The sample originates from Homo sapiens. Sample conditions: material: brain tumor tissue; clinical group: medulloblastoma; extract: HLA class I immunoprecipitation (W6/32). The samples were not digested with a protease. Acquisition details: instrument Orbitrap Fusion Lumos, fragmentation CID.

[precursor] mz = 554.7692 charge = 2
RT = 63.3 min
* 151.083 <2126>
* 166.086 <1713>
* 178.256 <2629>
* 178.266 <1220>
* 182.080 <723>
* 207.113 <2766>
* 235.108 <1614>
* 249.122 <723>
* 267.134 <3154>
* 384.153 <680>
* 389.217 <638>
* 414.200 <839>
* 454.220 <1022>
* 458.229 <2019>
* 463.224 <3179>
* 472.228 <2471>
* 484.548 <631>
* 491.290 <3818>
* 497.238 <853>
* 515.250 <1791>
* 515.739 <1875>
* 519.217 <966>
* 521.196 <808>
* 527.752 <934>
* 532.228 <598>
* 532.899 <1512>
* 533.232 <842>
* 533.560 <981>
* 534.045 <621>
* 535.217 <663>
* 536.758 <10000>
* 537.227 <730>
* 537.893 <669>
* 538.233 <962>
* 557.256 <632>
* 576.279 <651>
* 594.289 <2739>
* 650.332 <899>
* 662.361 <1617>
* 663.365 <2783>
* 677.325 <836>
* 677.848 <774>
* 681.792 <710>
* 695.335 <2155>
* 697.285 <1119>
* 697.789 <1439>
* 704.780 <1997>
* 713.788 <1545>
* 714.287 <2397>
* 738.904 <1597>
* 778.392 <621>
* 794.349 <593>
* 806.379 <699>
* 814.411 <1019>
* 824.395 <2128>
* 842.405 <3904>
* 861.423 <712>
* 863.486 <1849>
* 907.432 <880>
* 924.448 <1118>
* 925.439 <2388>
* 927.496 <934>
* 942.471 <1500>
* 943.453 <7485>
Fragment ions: 166.086 y1+, 267.134 y2+, 414.200 y3+, 515.250 y4+, 594.289 b5+, 695.335 b6+, 842.405 b7+, 943.453 b8+, 472.228 b8++, 249.122 y2-H2O+, 497.238 y4-H2O+, 576.279 b5-H2O+, 677.325 b6-H2O+, 824.395 b7-H2O+, 925.439 b8-H2O+, 463.224 b8-H2O++, 814.411 a7+
Possible sequences:
1. EEHVVTFTF, very high, 99%
PTMs: none | Molecular formula: C52H73N11O16 | Error: +0.2 ppm | Explained intensity: 36% | Precursor neutral mass: 1107.524 Da | Order not fixed by the main ion series: E1-V5